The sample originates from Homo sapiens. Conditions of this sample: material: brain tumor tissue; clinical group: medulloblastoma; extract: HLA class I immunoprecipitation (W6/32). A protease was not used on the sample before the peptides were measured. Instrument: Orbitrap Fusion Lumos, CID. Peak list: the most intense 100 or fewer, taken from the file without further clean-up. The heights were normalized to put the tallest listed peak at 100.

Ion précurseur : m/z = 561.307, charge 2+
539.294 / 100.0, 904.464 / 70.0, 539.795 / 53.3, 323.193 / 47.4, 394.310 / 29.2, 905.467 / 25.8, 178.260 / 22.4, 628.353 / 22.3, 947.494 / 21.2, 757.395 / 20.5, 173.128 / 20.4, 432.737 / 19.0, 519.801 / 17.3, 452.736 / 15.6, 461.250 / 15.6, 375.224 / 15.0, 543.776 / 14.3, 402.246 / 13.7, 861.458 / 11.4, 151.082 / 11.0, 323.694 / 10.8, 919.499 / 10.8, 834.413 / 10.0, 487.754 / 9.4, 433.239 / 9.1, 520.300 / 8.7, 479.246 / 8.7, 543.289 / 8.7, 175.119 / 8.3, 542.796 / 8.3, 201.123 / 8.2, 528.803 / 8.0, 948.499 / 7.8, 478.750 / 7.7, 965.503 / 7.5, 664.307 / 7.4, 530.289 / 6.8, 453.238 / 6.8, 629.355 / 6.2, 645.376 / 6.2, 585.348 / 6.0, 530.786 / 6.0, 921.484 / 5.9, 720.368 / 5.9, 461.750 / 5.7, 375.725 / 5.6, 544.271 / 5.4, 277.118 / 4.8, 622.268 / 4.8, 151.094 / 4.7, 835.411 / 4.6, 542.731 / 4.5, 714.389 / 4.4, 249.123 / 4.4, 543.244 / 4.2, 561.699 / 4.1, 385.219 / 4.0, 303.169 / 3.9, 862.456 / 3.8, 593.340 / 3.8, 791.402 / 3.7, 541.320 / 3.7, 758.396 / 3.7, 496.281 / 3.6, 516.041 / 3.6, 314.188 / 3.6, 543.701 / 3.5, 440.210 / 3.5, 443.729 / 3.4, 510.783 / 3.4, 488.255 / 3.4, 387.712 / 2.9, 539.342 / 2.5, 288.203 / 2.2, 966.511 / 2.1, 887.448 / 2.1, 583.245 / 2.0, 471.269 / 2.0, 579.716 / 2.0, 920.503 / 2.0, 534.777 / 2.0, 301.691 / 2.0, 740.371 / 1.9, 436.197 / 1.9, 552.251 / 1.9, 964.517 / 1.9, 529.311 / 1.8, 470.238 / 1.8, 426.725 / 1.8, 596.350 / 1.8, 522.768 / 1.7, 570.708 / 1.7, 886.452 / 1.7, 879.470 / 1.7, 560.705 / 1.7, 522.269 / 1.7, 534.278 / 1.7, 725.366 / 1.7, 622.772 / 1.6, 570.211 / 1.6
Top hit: TVFESRNLR [99%]
Modifications: none
Elemental formula: C48H80N16O15
Intensity explained: 44%
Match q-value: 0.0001
Neutral mass: 1120.599 Da
Order not fixed by the main ion series: S5-R6
Assigned peaks:
mz,ion
173.128,a2
175.119,y1
201.123,b2
249.123,FE-CO internal
277.118,FE internal
288.203,y2
314.188,y5-H2O^2
323.193,y5^2
323.694,y5^2 isotope
385.219,y3-NH3
387.712,y6^2
402.246,y3
452.736,y7-NH3^2
453.238,y7-NH3^2 isotope
461.250,y7^2
461.750,y7^2 isotope
471.269,SRNL internal
510.783,y8^2
541.320,y4-NH3
628.353,y5-NH3
629.355,y5-NH3 isotope
645.376,y5
720.368,b6
757.395,y6-NH3
758.396,y6-NH3 isotope
834.413,b7
835.411,b7 isotope
904.464,y7-NH3
905.467,y7-NH3 isotope
919.499,a8
920.503,a8 isotope
921.484,y7
947.494,b8
948.499,b8 isotope